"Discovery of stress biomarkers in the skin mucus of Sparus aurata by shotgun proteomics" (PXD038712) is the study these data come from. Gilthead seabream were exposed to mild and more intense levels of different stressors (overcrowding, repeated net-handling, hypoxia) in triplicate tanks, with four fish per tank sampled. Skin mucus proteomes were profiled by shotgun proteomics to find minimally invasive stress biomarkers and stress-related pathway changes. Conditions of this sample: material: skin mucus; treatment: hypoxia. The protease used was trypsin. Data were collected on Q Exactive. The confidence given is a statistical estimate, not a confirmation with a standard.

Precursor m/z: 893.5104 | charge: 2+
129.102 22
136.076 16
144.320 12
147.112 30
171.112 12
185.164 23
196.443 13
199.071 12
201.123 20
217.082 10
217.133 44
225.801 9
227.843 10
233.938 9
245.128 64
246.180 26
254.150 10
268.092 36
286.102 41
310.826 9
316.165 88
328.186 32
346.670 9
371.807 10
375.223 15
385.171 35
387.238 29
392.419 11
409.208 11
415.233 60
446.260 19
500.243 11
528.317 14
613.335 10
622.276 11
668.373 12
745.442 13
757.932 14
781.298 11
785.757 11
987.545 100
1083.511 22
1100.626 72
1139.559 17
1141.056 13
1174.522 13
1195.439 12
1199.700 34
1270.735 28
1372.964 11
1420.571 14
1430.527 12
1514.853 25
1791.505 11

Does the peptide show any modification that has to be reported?
No, none to report.

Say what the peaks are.
* 129.102 = y1-18
* 147.112 = y1
* 246.180 = y2
* 254.150 = b3-18
* 316.165 = int PFA
* 375.223 = y3
* 415.233 = int PFAV
* 528.317 = int PFAVI
* 668.373 = b7-18
* 757.932 = y14(2+)
* 987.545 = y9
* 1100.626 = y10
* 1199.700 = y11
* 1270.735 = y12
* 1514.853 = y14

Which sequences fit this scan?
ASIPFAVIGSNQLIEVK, almost certain, 99%

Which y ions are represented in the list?
y1, y2, y3, y9, y10, y11, y12 and y14.